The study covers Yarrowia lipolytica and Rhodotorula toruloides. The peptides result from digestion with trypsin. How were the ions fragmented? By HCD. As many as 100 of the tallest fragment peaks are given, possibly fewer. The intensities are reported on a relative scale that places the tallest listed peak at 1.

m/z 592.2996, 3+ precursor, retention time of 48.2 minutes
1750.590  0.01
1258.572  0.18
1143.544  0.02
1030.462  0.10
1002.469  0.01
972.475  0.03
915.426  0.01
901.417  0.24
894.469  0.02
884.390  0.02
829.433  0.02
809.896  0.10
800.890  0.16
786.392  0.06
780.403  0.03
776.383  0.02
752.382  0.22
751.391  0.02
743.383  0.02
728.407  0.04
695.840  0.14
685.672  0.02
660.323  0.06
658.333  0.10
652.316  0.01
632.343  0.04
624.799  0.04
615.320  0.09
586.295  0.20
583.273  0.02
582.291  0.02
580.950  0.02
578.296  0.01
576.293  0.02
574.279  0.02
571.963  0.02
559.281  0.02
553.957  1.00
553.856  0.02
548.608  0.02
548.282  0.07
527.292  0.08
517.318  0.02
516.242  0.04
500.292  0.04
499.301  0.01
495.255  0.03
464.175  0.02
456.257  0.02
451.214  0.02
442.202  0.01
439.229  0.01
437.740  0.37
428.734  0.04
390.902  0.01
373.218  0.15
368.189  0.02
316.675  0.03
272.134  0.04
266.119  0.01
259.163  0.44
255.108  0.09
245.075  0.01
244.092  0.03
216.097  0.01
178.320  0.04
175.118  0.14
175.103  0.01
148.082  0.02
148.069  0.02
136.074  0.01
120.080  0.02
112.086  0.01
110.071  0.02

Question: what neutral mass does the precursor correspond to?
A neutral mass of 1773.877 Da follows from (m/z − 1.00728) × 3.

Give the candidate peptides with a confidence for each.
DRIAAMQDELDSVRR (prob. 99%)

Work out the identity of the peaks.
553.957 [y(14)+++] | 259.163 [y(4)++] | 437.740 [y(7)++] | 901.417 [b(8)] | 752.382 [y(13)++] | 586.295 [p-H2O+++] | 1258.572 [b(11)] | 800.890 [b(14)++] | 373.218 [y(6)++] | 695.840 [y(12)++] | 175.118 [y(1)] | 658.333 [b(6)] | 1030.462 [b(9)] | 615.320 [y(5)-NH3] | 255.108 [b(2)-NH3] | 527.292 [b(5)] | 786.392 [b(7)] | 660.323 [y(11)++] | 728.407 [y(6)-NH3] | 428.734 [y(7)-H2O++] | 272.134 [b(2)] | 632.343 [y(5)] | 500.292 [y(4)-NH3] | 624.799 [y(10)++] | 495.255 [y(8)++] | 244.092 [internal QD] | 972.475 [y(8)-NH3] | 316.675 [y(5)++] | 517.318 [y(4)] | 1143.544 [b(10)] | 451.214 [b(8)++] | 884.390 [b(8)-NH3] | 743.383 [y(13)-H2O++] | 456.257 [b(4)] | 559.281 [y(9)++] | 368.189 [b(3)-NH3] | 245.075 [internal DE] | 1002.469 [a(9)] | 112.086 [imm(R-NH3)] | 439.229 [b(4)-NH3] | 499.301 [a(5)] | 442.202 [b(8)-H2O++] | 216.097 [internal QD-CO]